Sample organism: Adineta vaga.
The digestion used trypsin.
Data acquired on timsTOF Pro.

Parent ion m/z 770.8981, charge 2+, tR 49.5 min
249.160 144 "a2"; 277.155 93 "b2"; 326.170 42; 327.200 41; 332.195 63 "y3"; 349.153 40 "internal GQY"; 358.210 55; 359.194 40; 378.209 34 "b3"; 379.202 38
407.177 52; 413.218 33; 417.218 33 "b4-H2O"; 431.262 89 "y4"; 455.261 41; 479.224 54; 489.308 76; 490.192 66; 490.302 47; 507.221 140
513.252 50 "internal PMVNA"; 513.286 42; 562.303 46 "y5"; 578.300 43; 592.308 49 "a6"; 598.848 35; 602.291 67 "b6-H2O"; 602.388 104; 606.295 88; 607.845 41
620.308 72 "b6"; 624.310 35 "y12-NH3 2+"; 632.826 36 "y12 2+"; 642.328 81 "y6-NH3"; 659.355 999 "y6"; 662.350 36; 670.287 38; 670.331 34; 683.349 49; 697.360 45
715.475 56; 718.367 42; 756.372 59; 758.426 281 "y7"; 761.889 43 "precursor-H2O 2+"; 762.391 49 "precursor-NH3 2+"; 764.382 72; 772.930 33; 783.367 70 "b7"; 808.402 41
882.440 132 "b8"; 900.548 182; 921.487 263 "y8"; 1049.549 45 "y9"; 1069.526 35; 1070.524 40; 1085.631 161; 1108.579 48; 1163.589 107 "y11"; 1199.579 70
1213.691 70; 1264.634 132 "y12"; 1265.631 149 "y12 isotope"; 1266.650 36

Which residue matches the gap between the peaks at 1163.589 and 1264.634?
The gap is 101.045, which matches threonine (T), residue mass 101.048.

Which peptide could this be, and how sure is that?
YITGGQYVPMVNAK, firm

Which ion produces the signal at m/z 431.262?
The ion y4 gives the peak at m/z 431.262; it corresponds to the last 4 residues (VNAK), charge 1+.

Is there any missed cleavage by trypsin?
Zero.

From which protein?
VWFA domain-containing protein (EDS130_LOCUS25992, A0A814S9D7, Adineta ricciae), residues 195 to 208; number of other genes with the same peptide: 3.

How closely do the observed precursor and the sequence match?
Calc. m/z 770.8951, error +4.0 ppm.